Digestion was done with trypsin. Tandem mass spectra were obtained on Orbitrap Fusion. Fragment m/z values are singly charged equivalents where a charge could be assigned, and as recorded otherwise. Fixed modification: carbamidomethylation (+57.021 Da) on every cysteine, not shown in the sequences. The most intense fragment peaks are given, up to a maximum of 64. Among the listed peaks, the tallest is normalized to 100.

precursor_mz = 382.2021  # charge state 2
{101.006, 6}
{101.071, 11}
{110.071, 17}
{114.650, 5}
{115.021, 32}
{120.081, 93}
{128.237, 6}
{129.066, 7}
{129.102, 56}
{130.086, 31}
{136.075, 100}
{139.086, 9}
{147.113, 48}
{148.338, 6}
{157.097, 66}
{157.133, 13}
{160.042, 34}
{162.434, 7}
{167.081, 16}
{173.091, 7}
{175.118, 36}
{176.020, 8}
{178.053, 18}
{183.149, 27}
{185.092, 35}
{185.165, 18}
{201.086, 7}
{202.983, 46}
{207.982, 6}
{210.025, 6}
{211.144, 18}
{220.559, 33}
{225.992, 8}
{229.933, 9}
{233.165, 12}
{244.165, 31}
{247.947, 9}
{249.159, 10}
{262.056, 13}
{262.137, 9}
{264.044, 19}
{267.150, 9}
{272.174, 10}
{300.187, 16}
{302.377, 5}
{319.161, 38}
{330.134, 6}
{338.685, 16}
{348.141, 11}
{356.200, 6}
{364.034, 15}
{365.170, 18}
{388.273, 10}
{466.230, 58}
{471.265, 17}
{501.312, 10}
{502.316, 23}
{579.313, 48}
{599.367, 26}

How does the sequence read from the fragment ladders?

The precursor at m/z 382.2021 with charge 2+ has a neutral mass of 762.390 Da.

y ladder (C-terminus first), start = water + proton (19.018):
y1 147.113: +128.095 = K
y2 262.137: +115.024 = D
y3 319.161: +57.024 = G
y4 466.230: +147.069 = F
y5 579.313: +113.083 = L/I
Remaining mass between the last y ion and MH+: 184.08 = maybe P + S; order not shown

These steps get as far as (184.08 Da)LFGDK, leaving the gaps open. Mass does not tell L from I, so L stands for either.

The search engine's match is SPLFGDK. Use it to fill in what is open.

Gap 184.08 -> SP (184.085)
Total: 762.391 Da calculated, 762.390 Da from the precursor.

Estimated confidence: 99%
Explained peaks:
imm F 120.081
y1-H2O 129.102
y1-NH3 130.086
y1 147.113
a2 157.097
b2-H2O 167.081
b2 185.092
y2 262.137
y3 319.161
y6++ 338.685
y4 466.230
y5 579.313